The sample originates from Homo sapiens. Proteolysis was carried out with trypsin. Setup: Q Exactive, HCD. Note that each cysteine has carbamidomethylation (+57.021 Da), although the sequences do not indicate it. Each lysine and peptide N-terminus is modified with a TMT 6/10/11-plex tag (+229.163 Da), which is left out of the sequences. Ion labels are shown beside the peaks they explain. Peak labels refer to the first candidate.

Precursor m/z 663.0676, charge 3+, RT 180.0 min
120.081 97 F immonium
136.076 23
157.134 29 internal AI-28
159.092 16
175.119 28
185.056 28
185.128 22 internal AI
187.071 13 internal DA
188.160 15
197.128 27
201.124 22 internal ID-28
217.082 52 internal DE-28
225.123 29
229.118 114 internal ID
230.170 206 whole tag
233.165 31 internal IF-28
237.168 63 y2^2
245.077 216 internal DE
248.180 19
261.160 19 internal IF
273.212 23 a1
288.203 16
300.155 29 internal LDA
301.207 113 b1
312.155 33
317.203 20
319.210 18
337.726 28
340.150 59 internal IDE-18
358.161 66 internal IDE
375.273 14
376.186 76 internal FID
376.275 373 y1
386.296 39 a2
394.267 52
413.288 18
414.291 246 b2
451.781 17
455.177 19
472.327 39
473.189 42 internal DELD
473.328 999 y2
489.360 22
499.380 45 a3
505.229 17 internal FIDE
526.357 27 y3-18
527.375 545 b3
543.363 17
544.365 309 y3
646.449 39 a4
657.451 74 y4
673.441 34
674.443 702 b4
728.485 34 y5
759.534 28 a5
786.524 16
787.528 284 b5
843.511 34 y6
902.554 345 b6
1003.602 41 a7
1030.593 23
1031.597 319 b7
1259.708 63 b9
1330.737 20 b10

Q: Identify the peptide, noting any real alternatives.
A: {"AIIFIDELDAIAPK": "99%"}

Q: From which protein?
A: Transitional endoplasmic reticulum ATPase (VCP, P55072), residues 299 to 312.

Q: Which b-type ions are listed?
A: b1, b2, b3, b4, b5, b6, b7, b9 and b10.

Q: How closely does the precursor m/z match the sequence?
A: theoretical_mz=663.0675; error=+0.1 ppm.